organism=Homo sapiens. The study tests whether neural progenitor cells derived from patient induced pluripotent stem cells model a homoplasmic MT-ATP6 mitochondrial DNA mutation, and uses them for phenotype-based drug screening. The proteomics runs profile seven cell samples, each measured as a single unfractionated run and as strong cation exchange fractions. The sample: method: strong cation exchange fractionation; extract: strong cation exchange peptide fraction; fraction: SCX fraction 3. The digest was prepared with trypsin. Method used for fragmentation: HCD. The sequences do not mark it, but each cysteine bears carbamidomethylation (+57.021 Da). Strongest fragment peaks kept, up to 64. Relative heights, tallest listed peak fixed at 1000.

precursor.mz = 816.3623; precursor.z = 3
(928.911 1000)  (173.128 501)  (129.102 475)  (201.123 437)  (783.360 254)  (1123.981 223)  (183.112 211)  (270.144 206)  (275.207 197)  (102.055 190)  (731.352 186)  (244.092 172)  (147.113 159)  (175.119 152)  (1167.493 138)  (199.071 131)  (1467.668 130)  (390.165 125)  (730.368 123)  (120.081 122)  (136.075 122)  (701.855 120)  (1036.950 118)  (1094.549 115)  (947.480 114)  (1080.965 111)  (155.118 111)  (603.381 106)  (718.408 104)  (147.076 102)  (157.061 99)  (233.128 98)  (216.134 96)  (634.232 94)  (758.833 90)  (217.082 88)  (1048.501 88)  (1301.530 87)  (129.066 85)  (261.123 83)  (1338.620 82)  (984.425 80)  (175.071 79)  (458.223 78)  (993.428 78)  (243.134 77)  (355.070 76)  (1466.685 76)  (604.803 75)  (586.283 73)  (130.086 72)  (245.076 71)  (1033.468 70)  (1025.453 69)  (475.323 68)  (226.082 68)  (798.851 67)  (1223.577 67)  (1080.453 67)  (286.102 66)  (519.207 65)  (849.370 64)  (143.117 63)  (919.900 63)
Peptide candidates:
- LSSSSEPYEEDEFNDDQSIKK [very strong]
Bond coverage: 17 of 20 | Taxon: Homo sapiens
Annotation: {"imm(E)": 102.055, "imm(F)": 120.081, "y1-H2O": 129.102, "y1-NH3": 130.086, "imm(Y)": 136.075, "int(SS-CO)": 147.076, "y1": 147.113, "int(SS-H2O)": 157.061, "a2": 173.128, "int(SS)": 175.071, "b2-H2O": 183.112, "int(SE-H2O)": 199.071, "b2": 201.123, "int(SE)": 217.082, "int(PY-CO)": 233.128, "int(DQ)": 244.092, "int(ED)": 245.076, "int(PY)": 261.123, "b3-H2O": 270.144, "y2": 275.207, "int(EPY)": 390.165, "y4": 475.323, "int(EPYE)": 519.207, "y5": 603.381, "int(PYEED)": 634.232, "y6": 718.408, "y13(2+)": 798.851, "y15-H2O(2+)": 919.900, "y15(2+)": 928.911, "y8": 947.480, "y16-H2O(2+)": 984.425, "y16(2+)": 993.428, "y17(2+)": 1036.950, "y18(2+)": 1080.453, "y9": 1094.549, "y19(2+)": 1123.981, "y20(2+)": 1167.493, "y10": 1223.577, "y11": 1338.620, "y12": 1467.668}